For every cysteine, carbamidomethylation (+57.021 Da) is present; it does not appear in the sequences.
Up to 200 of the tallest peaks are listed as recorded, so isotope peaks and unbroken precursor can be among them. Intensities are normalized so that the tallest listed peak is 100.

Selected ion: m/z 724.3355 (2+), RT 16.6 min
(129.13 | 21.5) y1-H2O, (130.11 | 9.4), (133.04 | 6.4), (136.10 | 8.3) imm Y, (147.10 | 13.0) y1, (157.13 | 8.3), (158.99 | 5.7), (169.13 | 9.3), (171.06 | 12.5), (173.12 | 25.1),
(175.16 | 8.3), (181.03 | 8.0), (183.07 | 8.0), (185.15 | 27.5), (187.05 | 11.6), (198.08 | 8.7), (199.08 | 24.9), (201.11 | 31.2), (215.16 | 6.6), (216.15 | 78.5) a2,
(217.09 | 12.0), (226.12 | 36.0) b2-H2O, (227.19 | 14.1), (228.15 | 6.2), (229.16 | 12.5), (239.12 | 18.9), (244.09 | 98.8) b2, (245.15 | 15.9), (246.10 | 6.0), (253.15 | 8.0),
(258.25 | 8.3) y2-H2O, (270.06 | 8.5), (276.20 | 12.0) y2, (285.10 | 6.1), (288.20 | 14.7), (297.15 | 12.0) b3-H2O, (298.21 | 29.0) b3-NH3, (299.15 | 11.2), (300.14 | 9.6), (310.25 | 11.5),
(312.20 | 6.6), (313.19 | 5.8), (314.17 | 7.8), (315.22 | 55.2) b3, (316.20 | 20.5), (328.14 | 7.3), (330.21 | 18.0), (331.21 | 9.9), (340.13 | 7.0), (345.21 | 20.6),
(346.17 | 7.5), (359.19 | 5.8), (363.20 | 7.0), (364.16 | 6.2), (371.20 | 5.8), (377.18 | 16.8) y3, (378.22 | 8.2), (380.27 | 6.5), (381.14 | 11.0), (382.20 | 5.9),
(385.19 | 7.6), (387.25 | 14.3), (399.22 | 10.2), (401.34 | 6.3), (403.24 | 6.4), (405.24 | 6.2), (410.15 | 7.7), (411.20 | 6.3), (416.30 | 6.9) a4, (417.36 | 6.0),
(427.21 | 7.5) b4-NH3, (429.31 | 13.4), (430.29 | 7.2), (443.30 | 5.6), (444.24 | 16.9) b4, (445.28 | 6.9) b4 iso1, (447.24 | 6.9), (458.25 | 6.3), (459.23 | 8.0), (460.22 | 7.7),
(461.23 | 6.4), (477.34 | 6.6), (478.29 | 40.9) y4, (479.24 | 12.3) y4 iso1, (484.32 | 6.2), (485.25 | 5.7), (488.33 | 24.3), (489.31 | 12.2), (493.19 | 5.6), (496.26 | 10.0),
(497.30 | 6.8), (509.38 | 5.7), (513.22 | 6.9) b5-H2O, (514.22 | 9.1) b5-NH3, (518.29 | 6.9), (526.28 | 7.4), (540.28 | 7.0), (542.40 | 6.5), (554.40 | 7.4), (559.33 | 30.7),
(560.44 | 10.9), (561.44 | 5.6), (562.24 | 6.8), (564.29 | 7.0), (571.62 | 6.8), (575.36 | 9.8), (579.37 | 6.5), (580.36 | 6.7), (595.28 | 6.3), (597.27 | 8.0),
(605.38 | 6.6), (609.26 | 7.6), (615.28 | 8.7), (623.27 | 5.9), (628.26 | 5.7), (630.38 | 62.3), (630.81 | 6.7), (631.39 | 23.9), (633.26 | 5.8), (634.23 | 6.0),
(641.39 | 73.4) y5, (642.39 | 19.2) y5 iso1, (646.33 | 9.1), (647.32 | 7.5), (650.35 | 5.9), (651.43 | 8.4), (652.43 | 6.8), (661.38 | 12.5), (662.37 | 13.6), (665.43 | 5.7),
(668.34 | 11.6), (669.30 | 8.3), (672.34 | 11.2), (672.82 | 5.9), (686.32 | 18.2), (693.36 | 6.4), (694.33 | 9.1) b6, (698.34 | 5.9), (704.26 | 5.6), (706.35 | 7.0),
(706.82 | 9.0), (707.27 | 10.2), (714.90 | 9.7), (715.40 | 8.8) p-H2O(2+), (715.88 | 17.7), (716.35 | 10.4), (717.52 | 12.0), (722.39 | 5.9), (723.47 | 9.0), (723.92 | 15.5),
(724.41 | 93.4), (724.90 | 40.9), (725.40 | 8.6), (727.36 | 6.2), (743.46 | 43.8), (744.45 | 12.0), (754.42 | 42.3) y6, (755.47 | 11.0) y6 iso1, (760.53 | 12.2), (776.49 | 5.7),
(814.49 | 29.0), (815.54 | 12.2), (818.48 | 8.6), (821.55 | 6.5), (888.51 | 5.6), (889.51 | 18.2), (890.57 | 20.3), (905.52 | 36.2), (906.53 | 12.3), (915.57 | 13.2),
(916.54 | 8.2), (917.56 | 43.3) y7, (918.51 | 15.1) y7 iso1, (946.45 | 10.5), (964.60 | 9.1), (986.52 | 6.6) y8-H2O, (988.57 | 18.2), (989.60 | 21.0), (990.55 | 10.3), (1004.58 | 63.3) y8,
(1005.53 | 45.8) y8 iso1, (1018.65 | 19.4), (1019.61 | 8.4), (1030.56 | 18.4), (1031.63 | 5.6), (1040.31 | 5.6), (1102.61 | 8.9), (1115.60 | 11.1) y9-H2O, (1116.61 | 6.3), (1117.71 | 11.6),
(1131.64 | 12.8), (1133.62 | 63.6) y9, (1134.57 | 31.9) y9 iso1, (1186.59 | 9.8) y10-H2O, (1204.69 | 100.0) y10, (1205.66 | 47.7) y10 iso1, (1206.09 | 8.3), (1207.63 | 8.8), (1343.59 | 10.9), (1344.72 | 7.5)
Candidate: NEAESYIYTTEK [99%]
Chemical formula: C63H94N14O25
Precursor mass error: +3.4 ppm
Intensity explained: 37%
Cleavages seen: 10 of 11
Protein: Chaperone protein DnaK (dnaK, A9A135)
Position in protein: 515-526
Species: Nitrosopumilus maritimus
Residues whose order the peaks leave open: N1-E2

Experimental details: Taxon: Nitrosopumilus maritimus SCM1. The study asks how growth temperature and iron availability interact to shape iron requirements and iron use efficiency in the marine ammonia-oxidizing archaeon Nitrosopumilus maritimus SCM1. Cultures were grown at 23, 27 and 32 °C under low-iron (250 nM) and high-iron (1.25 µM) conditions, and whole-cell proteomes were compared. Sample conditions: strain: SCM1; material: whole cells; medium: trace metal clean medium with 1 mM ammonia. The enzyme used for digestion was trypsin. The instrument in this experiment was Orbitrap Fusion. Low-resolution MS/MS; allow 0.5 m/z on fragment masses.